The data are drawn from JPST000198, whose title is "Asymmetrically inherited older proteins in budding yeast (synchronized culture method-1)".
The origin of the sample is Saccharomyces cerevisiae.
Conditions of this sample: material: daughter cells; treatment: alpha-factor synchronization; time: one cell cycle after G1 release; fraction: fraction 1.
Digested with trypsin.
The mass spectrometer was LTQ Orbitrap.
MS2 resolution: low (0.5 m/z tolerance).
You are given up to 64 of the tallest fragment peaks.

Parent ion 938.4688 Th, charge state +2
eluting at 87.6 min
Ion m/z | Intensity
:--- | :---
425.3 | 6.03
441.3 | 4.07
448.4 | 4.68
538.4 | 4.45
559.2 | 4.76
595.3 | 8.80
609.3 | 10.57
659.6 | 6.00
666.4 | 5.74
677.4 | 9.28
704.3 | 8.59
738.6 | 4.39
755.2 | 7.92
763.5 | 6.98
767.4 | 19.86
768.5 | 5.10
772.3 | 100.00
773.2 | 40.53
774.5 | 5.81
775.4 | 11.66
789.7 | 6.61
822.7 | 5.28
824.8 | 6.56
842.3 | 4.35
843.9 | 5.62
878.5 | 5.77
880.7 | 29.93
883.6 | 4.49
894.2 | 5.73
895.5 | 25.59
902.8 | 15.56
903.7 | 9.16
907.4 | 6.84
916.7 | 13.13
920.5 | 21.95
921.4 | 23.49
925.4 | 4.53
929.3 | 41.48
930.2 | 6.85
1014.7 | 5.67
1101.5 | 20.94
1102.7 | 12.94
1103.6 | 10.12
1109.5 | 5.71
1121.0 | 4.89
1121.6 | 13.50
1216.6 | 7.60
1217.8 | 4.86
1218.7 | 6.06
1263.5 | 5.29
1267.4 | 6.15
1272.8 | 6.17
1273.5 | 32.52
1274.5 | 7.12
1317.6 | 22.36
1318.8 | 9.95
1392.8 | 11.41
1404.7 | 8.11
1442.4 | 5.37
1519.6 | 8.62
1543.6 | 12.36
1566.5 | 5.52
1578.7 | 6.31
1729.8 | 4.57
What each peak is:
425.3 y3 +DYK
538.4 y4 +L
609.3 y5 +A
1121.6 y10
1317.6 y12 +PV
659.6 y12^2+
1404.7 y13 +S
1519.6 y14 +D
824.8 y15^2+ +E
559.2 b5
755.2 b7 +PV
925.4 b9 +GL
1729.8 b16
907.4 b9-H2O
929.3 p-H2O^2+
1318.8 y12 M+1
Suggested sequence: NLEDSPVGLENVALDYK - very high
Modified residues: none
Formula: C82H130N20O30
Calculated monoisotopic mass: 1874.9262 Da
Mass error: -1.7 ppm
Explained intensity: 22%
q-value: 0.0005
Protein's organism: Saccharomyces cerevisiae
Observed mass: 1874.923 Da